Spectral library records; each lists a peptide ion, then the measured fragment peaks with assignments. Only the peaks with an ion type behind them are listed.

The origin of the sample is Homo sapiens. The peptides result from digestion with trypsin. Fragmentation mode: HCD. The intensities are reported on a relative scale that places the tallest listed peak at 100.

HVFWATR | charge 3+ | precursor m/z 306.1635
110.071 ... 57 "imm H"
112.087 ... 2 "imm R-NH3"
120.081 ... 18 "imm F"
130.075 ... 2 "y2-NH3 2+"
145.097 ... 2 "AT-CO internal"
157.108 ... 2 "y1-H2O"
158.092 ... 18 "y1-NH3"
159.091 ... 100 "imm W"
173.092 ... 4 "AT internal"
175.119 ... 43 "y1"
209.139 ... 45 "a2"
237.134 ... 51 "b2"
258.156 ... 2 "y2-H2O"
259.140 ... 9 "y2-NH3"
276.166 ... 67 "y2"
329.193 ... 27 "y3-H2O"
347.203 ... 78 "y3"
366.192 ... 87 "b3-H2O"
384.202 ... 9 "b3"
533.285 ... 5 "y4"
Chance of being right: 0.99

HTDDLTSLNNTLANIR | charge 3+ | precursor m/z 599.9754
110.072 ... 21 "imm H"
173.129 ... 14 "SL-CO internal"
175.120 ... 22 "y1"
183.113 ... 4 "SL-H2O internal"
186.089 ... 4 "AN internal"
200.140 ... 5 "LN-CO internal"
201.124 ... 7 "SL internal"
216.099 ... 6 "NT internal"
228.135 ... 7 "LN internal"
229.094 ... 7 "NN internal"
239.115 ... 17 "b2"
271.177 ... 9 "y2-NH3"
288.204 ... 10 "y2"
299.172 ... 6 "LAN internal"
333.150 ... 6 "b6-H2O 2+"
376.666 ... 7 "b7-H2O 2+"
385.221 ... 9 "y3-NH3"
402.247 ... 22 "y3"
451.157 ... 13 "b4-H2O"
456.259 ... 5 "y4-NH3"
469.169 ... 38 "b4"
473.285 ... 100 "y4"
554.258 ... 9 "a5"
564.244 ... 10 "b5-H2O"
582.254 ... 33 "b5"
586.369 ... 85 "y5"
598.270 ... 5 "b11-NH3 2+"
665.292 ... 27 "b6-H2O"
683.301 ... 9 "b6"
687.417 ... 33 "y6"
752.323 ... 45 "b7-H2O"
770.334 ... 21 "b7"
783.453 ... 9 "y7-H2O"
784.439 ... 17 "y7-NH3"
801.462 ... 26 "y7"
865.409 ... 10 "b8-H2O"
883.421 ... 8 "b8"
897.490 ... 10 "y8-H2O"
898.479 ... 22 "y8-NH3"
915.505 ... 22 "y8"
997.463 ... 6 "b9"
Chance of being right: 0.99

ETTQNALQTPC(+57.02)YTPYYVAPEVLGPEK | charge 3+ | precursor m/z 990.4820
212.102 ... 4 "TQ-H2O internal"
213.087 ... 8 "b2-H2O"
227.103 ... 11 "PE internal"
229.118 ... 4 "EV internal"
230.096 ... 10 "PC(+57.02)-CO internal"
230.116 ... 8 "TQ internal"
233.129 ... 47 "PY-CO internal"
258.090 ... 30 "PC(+57.02) internal"
261.124 ... 44 "PY internal"
326.172 ... 10 "PEV internal"
331.160 ... 4 "TTQ internal"
359.140 ... 4 "TPC(+57.02) internal"
373.209 ... 18 "y3"
421.157 ... 16 "PC(+57.02)Y internal"
424.186 ... 41 "PYY internal"
427.228 ... 7 "QNAL internal"
430.230 ... 45 "y4"
442.193 ... 10 "b4-H2O"
522.201 ... 39 "TPC(+57.02)Y internal"
543.314 ... 21 "y5"
594.295 ... 18 "PYYVA internal"
627.274 ... 28 "b6-H2O"
642.389 ... 16 "y6"
645.284 ... 15 "b6"
740.365 ... 14 "b7-H2O"
741.350 ... 10 "b7-NH3"
758.367 ... 13 "b7"
868.478 ... 100 "y8"
886.420 ... 12 "b8"
939.516 ... 88 "y9"
969.461 ... 19 "b9-H2O"
987.484 ... 21 "b9"
1038.584 ... 46 "y10"
1201.642 ... 45 "y11"
1364.704 ... 10 "y12"
1461.765 ... 68 "y13"
Chance of being right: 0.99